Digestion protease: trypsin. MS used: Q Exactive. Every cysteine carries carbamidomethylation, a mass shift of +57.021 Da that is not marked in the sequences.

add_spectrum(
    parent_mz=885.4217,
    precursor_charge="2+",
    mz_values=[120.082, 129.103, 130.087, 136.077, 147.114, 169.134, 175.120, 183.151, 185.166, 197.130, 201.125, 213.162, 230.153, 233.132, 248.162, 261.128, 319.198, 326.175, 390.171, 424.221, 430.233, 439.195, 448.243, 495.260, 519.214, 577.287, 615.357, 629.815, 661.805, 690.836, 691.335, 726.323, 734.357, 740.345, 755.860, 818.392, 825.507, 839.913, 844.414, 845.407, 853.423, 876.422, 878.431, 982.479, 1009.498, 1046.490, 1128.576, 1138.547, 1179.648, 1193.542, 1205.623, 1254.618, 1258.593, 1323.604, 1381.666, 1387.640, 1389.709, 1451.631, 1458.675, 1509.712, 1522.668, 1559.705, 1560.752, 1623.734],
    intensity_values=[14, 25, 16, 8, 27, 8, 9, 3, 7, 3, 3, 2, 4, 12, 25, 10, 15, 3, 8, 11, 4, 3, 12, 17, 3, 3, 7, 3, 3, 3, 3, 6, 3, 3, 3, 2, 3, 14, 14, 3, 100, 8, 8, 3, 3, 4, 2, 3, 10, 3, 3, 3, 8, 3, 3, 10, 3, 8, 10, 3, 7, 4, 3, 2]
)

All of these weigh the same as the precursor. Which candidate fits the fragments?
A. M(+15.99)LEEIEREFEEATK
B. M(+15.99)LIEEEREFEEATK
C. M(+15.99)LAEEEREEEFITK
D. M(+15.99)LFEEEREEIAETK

A, that is, M(+15.99)LEEIEREFEEATK. Ion matches (b and y): 19 for A, 16 for B, 6 for C and 8 for D.

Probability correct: 99%
Peak labels: immonium F at 120.082, y1-H2O at 129.103, y1-NH3 at 130.087, y1 at 147.114, b2-CH4SO at 197.130, y2-H2O at 230.153, a2 at 233.132, y2 at 248.162, b2 at 261.128, y3 at 319.198, b3-CH4SO at 326.175, b3 at 390.171, y4-H2O at 430.233, y4 at 448.243, b4 at 519.214, y5 at 577.287, b10²⁺ at 661.805, y11²⁺ at 690.836, y11²⁺ isotope at 691.335, b11²⁺ at 726.323, precursor-CH4SO²⁺ at 853.423, precursor-H2O²⁺ at 876.422, y8 at 1009.498, b8 at 1046.490, y9 at 1138.547, b9 at 1193.542, b10-CH4SO at 1258.593, b11-CH4SO at 1387.640, b11 at 1451.631, b12-CH4SO at 1458.675, y12 at 1509.712, b12 at 1522.668, b13 at 1623.734